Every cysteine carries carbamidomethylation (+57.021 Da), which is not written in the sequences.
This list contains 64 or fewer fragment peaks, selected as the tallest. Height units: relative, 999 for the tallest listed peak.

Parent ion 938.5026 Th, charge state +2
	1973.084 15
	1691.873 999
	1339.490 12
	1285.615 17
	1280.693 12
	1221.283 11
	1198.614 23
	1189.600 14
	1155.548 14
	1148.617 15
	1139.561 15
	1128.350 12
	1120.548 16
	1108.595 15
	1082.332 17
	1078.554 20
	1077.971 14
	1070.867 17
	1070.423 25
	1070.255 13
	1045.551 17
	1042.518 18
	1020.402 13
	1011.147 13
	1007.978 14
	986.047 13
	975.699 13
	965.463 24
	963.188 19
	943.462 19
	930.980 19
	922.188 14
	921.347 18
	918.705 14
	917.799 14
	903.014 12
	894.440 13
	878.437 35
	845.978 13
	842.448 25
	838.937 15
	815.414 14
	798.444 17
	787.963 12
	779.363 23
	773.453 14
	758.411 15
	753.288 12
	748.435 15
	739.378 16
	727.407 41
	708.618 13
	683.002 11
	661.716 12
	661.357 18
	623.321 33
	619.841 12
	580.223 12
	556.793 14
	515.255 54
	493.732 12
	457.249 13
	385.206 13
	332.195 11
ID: ALPPLWENLDLVPAGDR
Assignment confidence: 0.80
Peak identities:
- y15, 1691.87
- y5, 515.26
- y7, 727.41
- PPLWE internal, 623.32
- y8, 842.45
- y11, 1198.61

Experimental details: Sample species: Mus musculus. Sample conditions: material: sperm from caudal epididymis; time: 8 weeks old; multiplexed genotypes: Tmem232 knockout and wild type. Cleavage enzyme: trypsin. Spectrometer: timsTOF Pro. Fragments with a clear isotope pattern were recalculated as singly charged ions.